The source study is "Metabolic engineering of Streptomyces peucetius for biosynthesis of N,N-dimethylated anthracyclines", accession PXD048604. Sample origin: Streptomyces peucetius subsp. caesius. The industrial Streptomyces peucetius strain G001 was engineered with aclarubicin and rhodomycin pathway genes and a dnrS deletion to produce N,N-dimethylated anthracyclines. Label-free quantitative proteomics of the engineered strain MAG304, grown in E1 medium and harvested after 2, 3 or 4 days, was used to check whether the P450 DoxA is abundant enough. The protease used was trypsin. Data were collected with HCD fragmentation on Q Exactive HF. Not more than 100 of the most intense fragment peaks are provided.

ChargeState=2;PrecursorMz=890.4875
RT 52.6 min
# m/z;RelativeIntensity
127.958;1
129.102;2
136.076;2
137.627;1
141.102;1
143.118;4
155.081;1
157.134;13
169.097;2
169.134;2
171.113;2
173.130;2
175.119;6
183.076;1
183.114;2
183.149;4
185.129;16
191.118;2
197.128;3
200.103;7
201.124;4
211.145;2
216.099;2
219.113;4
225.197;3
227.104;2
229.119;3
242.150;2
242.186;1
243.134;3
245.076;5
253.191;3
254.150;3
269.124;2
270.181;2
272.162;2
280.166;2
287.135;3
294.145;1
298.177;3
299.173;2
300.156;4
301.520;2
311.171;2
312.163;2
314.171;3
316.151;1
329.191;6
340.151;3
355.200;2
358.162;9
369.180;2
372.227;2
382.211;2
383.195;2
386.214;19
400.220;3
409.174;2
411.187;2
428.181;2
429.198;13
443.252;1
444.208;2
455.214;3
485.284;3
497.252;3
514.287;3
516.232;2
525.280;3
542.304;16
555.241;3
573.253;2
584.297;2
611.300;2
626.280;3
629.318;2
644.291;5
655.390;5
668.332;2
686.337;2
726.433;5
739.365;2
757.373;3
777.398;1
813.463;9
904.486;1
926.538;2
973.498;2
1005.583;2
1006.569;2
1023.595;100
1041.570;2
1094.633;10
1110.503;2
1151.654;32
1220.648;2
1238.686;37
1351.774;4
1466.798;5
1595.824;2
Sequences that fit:
1) ALEDLSGAPISAIGVGPGR [99%]
Modifications: none
Theoretical neutral mass: 1778.9527 Da
Backbone bonds with an ion: 15 of 18
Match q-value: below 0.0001
Assignments: {"y1": 175.119, "y3": 329.191, "y4": 386.214, "y5": 485.284, "y6": 542.304, "y7": 655.390, "y8": 726.433, "y9": 813.463, "y10": 926.538, "y11": 1023.595, "y12": 1094.633, "y13": 1151.654, "y15": 1351.774, "y16": 1466.798, "b2": 185.129, "b3": 314.171, "b4": 429.198, "b6": 629.318, "b7": 686.337, "b8": 757.373, "y3-NH3": 312.163, "y6-NH3": 525.280, "y11-H2O": 1005.583, "y11-NH3": 1006.569, "b4-H2O": 411.187, "b6-H2O": 611.300, "b7-H2O": 668.332, "b8-H2O": 739.365, "b13-H2O": 1220.648, "a2": 157.134, "AP-CO internal": 141.102, "IG-CO internal": 143.118, "GP internal": 155.081, "AP internal": 169.097, "IG internal": 171.113, "LS-CO internal": 173.130, "LS-H2O internal": 183.114, "PI-CO internal": 183.149, "LS internal": 201.124, "PI internal": 211.145, "SGA internal": 216.099, "DL internal": 229.119, "AIG internal": 242.150, "LE internal": 243.134, "ED internal": 245.076, "VGP internal": 254.150, "IGV internal": 270.181, "ISA internal": 272.162, "PIS-H2O internal": 280.166, "PIS internal": 298.177, "GVGP internal": 311.171, "DLS internal": 316.151, "LED-H2O internal": 340.151, "LED internal": 358.162}